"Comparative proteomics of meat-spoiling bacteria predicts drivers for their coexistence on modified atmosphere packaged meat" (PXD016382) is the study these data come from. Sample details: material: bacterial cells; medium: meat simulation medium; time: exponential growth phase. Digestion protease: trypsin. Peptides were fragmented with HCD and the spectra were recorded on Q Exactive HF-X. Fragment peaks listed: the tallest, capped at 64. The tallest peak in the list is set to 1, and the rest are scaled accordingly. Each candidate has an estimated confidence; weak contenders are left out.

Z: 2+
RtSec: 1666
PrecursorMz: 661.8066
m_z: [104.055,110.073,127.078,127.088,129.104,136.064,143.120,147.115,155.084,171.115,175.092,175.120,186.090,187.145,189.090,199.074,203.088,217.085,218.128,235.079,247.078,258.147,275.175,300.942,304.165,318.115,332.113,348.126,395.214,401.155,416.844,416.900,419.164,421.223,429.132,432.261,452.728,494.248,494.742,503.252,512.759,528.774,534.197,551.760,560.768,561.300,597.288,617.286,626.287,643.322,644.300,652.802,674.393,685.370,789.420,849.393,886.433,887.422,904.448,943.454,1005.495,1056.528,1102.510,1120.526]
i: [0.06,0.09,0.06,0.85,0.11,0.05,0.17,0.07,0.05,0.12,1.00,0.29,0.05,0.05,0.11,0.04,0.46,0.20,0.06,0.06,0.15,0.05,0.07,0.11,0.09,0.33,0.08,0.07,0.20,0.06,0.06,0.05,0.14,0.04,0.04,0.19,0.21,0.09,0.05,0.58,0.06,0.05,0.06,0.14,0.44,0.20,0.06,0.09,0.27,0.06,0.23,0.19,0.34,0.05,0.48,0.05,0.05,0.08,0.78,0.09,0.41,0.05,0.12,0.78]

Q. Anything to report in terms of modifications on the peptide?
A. Yes, it is modified: deamidation on N5.

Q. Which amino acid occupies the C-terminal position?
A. Arginine, written R.

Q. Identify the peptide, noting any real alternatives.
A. AMDTN(deam)DIEKER (secure)

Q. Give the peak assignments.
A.
mz,ion
104.055,imm. M
175.092,a_2
175.120,y_1
189.090,internal DT-CO
199.074,internal DT-H2O
203.088,b_2
217.085,internal DT
247.078,internal MD
258.147,internal EK
304.165,y_2
318.115,b_3
332.113,internal DTN(deam)
348.126,internal MDT
395.214,y_6++
401.155,b_4-H2O
419.164,b_4
432.261,y_3
452.728,y_7++
494.248,y_8-H2O++
494.742,y_8-NH3++
503.252,y_8++
534.197,b_5
551.760,y_9-H2O++
560.768,y_9++
561.300,y_4
617.286,y_10-H2O++
626.287,y_10++
652.802,prec-H2O++
674.393,y_5
789.420,y_6
886.433,y_7-H2O
887.422,y_7-NH3
904.448,y_7
1005.495,y_8
1102.510,y_9-H2O
1120.526,y_9